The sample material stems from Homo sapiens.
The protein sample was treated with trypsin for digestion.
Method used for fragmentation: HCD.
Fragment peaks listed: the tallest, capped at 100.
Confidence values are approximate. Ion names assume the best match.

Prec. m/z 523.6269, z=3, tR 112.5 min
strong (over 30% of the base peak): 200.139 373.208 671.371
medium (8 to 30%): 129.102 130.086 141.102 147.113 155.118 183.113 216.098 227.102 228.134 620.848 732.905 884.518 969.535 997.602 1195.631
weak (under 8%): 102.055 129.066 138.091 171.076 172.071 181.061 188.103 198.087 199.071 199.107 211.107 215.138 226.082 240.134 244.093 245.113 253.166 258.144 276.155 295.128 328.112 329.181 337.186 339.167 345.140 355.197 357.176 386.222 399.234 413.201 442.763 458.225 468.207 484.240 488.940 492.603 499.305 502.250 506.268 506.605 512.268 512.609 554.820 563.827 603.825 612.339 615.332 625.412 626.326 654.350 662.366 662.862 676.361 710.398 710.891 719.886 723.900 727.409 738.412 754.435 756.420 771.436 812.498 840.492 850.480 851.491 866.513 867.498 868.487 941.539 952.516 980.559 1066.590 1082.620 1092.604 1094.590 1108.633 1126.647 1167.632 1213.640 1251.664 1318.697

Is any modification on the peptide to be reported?
No modifications to list.

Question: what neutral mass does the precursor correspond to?
A neutral mass of 1567.859 Da follows from (m/z − 1.00728) × 3.

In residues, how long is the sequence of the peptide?
Residue count: 13.

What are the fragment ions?
y1+ = 147.113, y2+ = 276.155, y3+ = 373.208, y4+ = 502.250, y5+ = 615.332, y6+ = 771.436, y6++ = 386.222, y7+ = 884.518, y7++ = 442.763, y8+ = 997.602, y8++ = 499.305, y9+ = 1126.647, y9++ = 563.827, y10++ = 620.848, y11++ = 671.371, b2+ = 228.134, b3+ = 329.181, y1-H2O+ = 129.102, y1-NH3+ = 130.086, y2-H2O+ = 258.144, y3-H2O+ = 355.197, y4-H2O+ = 484.240, y7-H2O+ = 866.513, y7-NH3+ = 867.498, y9-H2O+ = 1108.633, y9-H2O++ = 554.820, y10-NH3++ = 612.339, y11-H2O++ = 662.366, y11-NH3++ = 662.862, b2-NH3+ = 211.107, a2+ = 200.139, TN-CO internal = 188.103, TN-H2O internal = 198.087, EP-CO internal = 199.107, IT internal = 215.138, TN internal = 216.098, NE-H2O internal = 226.082, EP internal = 227.102, NE internal = 244.093, NEL-H2O internal = 339.167, TNE internal = 345.140, NEL internal = 357.176, RIE internal = 399.234, ITNE internal = 458.225, imm(E) = 102.055

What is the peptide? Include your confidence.
NITNELLRIEPEK (near certain, 99%)

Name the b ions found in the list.
b2 and b3.

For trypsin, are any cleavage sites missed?
The enzyme failed to cut after R8, giving a count of 1.

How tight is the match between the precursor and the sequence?
The calculated m/z is 523.6263, so the error is +1.2 ppm.